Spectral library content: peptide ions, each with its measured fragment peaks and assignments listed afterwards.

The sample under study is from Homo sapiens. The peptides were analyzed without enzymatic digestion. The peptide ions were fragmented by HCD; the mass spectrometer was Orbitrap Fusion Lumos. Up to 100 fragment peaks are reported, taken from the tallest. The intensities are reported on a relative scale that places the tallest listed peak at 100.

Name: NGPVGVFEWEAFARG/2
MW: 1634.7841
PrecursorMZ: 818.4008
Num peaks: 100
110.071 14
115.086 6
120.081 29 F immonium
123.612 2
126.055 3
127.087 6 internal GP-CO
129.066 4
129.102 32 internal VG-CO
130.065 5
136.076 30
141.102 4
155.081 9 internal GP
156.076 3
157.097 4 internal VG
159.092 12 W immonium
167.081 4
169.097 5
169.133 27 internal PV-CO
171.076 3
171.112 3
172.071 4 b2
173.092 3
178.255 11
178.265 12
183.149 5
185.092 4
186.087 4
193.097 3
195.088 6
195.113 3
197.128 10 internal PV
199.107 3
210.087 5
211.144 4
212.102 5
215.138 4
216.097 3
217.133 7
224.103 7
226.118 8
226.155 7
230.113 3
232.140 3 y2
236.139 4
240.097 4
245.128 4
252.098 11 b3-NH3
254.149 11 internal GPV
269.124 25 b3
283.141 3
303.178 7 y3
309.119 4
320.073 5
322.187 4
323.171 12
325.223 8
340.198 9 a4
351.165 6 b4-NH3
353.218 5 internal PVGV
363.165 4
368.193 4 b4
380.192 13
382.245 4
388.099 4
391.161 3
392.228 3
405.214 3
408.187 19 b5-NH3
410.239 3
425.215 3 b5
450.245 8 y4
462.233 3
479.261 8
485.152 6
507.254 6 b6-NH3
521.282 14 y5
650.326 16 y6
722.036 4
722.371 3
732.868 7 y13^2+
733.369 8 y13^2+ 13C
809.384 3
836.405 30 y7
845.440 3
866.655 3
907.461 3
946.917 3
947.433 3 y8-H2O
952.188 3
965.448 32 y8
981.482 3
988.491 3
1017.531 4
1054.518 3
1112.516 100 y9
1193.567 4 y10-H2O
1211.584 22 y10
1268.606 75 y11
1367.670 12 y12
1464.727 4 y13
Match probability: 0.99